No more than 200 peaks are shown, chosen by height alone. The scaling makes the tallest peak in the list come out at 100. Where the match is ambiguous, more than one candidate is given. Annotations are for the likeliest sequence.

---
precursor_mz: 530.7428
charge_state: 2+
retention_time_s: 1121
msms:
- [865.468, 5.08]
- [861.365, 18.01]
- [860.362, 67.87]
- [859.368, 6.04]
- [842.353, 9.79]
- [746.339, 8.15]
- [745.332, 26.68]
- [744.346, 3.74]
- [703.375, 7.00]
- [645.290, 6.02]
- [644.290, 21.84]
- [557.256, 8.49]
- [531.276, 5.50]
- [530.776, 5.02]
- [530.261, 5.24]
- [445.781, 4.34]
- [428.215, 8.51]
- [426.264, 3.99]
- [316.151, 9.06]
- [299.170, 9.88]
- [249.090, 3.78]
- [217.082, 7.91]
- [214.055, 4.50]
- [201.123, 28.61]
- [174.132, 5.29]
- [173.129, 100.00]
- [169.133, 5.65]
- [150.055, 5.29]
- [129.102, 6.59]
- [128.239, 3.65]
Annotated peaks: 299.170 y3 +GGR(+10) | 428.215 y4 +E | 557.256 y5 +E | 644.290 y6 +S | 745.332 y7 +T | 860.362 y8 +D | 201.123 b2 +SL | 316.151 b3 +D | 842.353 y8-H2O | 173.129 a2 | 217.082 DT internal | 174.132 a2 isotope | 645.290 y6 isotope | 746.339 y7 isotope | 861.365 y8 isotope
Best hit: SLDTSEEGGR(+10)
P(correct): 99%
Mods: a heavy SILAC label on R10 | Precursor error: +0.2 ppm | Matched intensity: 82% | Bonds covered: 6 of 9 | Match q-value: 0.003 | Stretches of unproven order: S1-L2, G8-R10

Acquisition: The sample was sourced from Homo sapiens. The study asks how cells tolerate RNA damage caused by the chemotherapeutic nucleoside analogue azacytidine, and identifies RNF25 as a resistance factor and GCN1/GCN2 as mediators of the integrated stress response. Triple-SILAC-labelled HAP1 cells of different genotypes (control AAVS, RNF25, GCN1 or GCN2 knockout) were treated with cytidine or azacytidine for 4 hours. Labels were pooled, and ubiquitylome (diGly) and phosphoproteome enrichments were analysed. Sample conditions: strain: HAP1; material: cells; dose: 5 µM; time: 4 hours; extract: diGly (ubiquitin remnant) peptide enrichment. The proteins were cleaved with trypsin. These are HCD spectra acquired on Q Exactive Plus.